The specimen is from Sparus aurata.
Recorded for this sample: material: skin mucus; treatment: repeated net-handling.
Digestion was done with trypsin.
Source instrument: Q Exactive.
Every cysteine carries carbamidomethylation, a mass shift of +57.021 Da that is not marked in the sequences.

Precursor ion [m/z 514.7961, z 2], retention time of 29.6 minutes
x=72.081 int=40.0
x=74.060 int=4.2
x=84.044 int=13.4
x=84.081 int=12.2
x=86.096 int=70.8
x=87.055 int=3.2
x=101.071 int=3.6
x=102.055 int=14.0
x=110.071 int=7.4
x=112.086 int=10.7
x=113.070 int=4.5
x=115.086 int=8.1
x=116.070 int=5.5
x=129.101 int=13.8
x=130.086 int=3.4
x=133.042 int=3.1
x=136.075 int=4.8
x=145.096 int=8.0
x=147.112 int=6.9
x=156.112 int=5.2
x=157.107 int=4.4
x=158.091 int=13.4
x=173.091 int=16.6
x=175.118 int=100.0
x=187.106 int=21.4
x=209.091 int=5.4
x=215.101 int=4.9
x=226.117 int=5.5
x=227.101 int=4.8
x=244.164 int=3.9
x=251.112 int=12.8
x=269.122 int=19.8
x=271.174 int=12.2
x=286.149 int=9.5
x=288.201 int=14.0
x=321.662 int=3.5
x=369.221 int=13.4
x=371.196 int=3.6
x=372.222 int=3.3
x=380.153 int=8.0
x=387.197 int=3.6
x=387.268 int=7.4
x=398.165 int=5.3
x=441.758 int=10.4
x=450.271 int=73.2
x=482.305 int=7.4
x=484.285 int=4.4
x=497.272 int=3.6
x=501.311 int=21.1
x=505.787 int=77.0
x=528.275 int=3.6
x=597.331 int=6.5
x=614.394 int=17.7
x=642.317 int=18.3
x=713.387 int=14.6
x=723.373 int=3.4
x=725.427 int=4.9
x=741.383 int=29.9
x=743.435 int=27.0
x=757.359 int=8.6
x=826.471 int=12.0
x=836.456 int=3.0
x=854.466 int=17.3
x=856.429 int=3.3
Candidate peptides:
- EREINVIR [99%]
Molecular formula: C43H77N15O14
Mass error: +0.2 ppm
Bonds covered: 7 of 7
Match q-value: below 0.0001
Stretches of unproven order: none
Labelled peaks:
x=72.081 int=40.0 assignment=immonium V
x=74.060 int=4.2 assignment=n/a
x=84.044 int=13.4 assignment=immonium E-H2O
x=84.081 int=12.2 assignment=n/a
x=86.096 int=70.8 assignment=immonium L/I
x=87.055 int=3.2 assignment=immonium N
x=101.071 int=3.6 assignment=n/a
x=102.055 int=14.0 assignment=a1
x=110.071 int=7.4 assignment=n/a
x=112.086 int=10.7 assignment=immonium R-NH3
x=113.070 int=4.5 assignment=n/a
x=115.086 int=8.1 assignment=n/a
x=116.070 int=5.5 assignment=n/a
x=129.101 int=13.8 assignment=n/a
x=130.086 int=3.4 assignment=n/a
x=133.042 int=3.1 assignment=n/a
x=136.075 int=4.8 assignment=n/a
x=145.096 int=8.0 assignment=n/a
x=147.112 int=6.9 assignment=n/a
x=156.112 int=5.2 assignment=n/a
x=157.107 int=4.4 assignment=y1-H2O
x=158.091 int=13.4 assignment=y1-NH3
x=173.091 int=16.6 assignment=n/a
x=175.118 int=100.0 assignment=y1
x=187.106 int=21.4 assignment=n/a
x=209.091 int=5.4 assignment=n/a
x=215.101 int=4.9 assignment=n/a
x=226.117 int=5.5 assignment=n/a
x=227.101 int=4.8 assignment=n/a
x=244.164 int=3.9 assignment=n/a
x=251.112 int=12.8 assignment=n/a
x=269.122 int=19.8 assignment=b2-NH3
x=271.174 int=12.2 assignment=y2-NH3
x=286.149 int=9.5 assignment=b2
x=288.201 int=14.0 assignment=y2
x=321.662 int=3.5 assignment=b5²⁺
x=369.221 int=13.4 assignment=n/a
x=371.196 int=3.6 assignment=b6²⁺
x=372.222 int=3.3 assignment=y6²⁺
x=380.153 int=8.0 assignment=n/a
x=387.197 int=3.6 assignment=a3
x=387.268 int=7.4 assignment=y3
x=398.165 int=5.3 assignment=b3-NH3
x=441.758 int=10.4 assignment=y7-NH3²⁺
x=450.271 int=73.2 assignment=y7²⁺
x=482.305 int=7.4 assignment=n/a
x=484.285 int=4.4 assignment=y4-NH3
x=497.272 int=3.6 assignment=n/a
x=501.311 int=21.1 assignment=y4
x=505.787 int=77.0 assignment=precursor-H2O²⁺
x=528.275 int=3.6 assignment=b4
x=597.331 int=6.5 assignment=n/a
x=614.394 int=17.7 assignment=y5
x=642.317 int=18.3 assignment=b5
x=713.387 int=14.6 assignment=a6
x=723.373 int=3.4 assignment=b6-H2O
x=725.427 int=4.9 assignment=y6-H2O
x=741.383 int=29.9 assignment=b6
x=743.435 int=27.0 assignment=y6
x=757.359 int=8.6 assignment=n/a
x=826.471 int=12.0 assignment=a7
x=836.456 int=3.0 assignment=b7-H2O
x=854.466 int=17.3 assignment=b7
x=856.429 int=3.3 assignment=n/a
Looks chimeric with: TAVCDIPPR (2+), giving 173.091 b2 | 369.221 y3 | 482.305 y4 | 597.331 y5 | 757.359 y6 | 856.429 y7